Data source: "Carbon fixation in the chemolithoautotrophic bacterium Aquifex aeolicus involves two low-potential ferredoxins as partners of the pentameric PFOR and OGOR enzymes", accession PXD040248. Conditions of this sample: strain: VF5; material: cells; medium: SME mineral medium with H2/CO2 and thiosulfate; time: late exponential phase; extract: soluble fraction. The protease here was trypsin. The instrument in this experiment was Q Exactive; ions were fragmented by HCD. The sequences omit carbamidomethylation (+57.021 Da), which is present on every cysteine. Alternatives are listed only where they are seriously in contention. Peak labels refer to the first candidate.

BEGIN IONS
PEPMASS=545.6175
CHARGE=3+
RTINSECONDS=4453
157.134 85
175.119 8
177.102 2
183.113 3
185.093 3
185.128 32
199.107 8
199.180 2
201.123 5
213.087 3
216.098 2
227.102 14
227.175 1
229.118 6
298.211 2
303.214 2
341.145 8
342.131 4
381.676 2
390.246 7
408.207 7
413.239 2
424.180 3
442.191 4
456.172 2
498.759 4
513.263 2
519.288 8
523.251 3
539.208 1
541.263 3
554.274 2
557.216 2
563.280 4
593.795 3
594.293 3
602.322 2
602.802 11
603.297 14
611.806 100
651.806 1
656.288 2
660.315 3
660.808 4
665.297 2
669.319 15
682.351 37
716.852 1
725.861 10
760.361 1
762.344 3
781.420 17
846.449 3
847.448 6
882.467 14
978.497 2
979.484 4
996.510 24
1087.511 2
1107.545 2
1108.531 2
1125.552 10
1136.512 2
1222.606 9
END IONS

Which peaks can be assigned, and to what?
y1	175.119
y2	303.214
y3	390.246
y4	519.288
y5	682.351
y6	781.420
y7	882.467
y8	996.510
y8(2+)	498.759
y9	1125.552
y9(2+)	563.280
y10	1222.606
y10(2+)	611.806
y11(2+)	669.319
y12(2+)	725.861
b2	185.128
b3	298.211
b4	413.239
y8-H2O	978.497
y8-NH3	979.484
y9-H2O	1107.545
y9-NH3	1108.531
y9-H2O(2+)	554.274
y10-H2O(2+)	602.802
y10-NH3(2+)	603.297
y11-H2O(2+)	660.315
y11-NH3(2+)	660.808
y12-H2O(2+)	716.852
a2	157.134
internal TV-H2O	183.113
internal DP-CO	185.093
internal PE-CO	199.107
internal IL-CO	199.180
internal TV	201.123
internal DP	213.087
internal NT	216.098
internal PE	227.102
internal IL	227.175
internal LD	229.118
internal PEN	341.145
internal DPE	342.131
internal PENT	442.191
internal DPEN	456.172
internal PENTV	541.263

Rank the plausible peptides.
AILDPENTVYESKR (secure, 99%)

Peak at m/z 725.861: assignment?
The ion observed at m/z 725.861 is y12(2+). It represents the last 12 residues (LDPENTVYESKR), charge 2+.

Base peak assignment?
m/z 611.806: y10(2+), the last 10 residues (PENTVYESKR), charge 2+.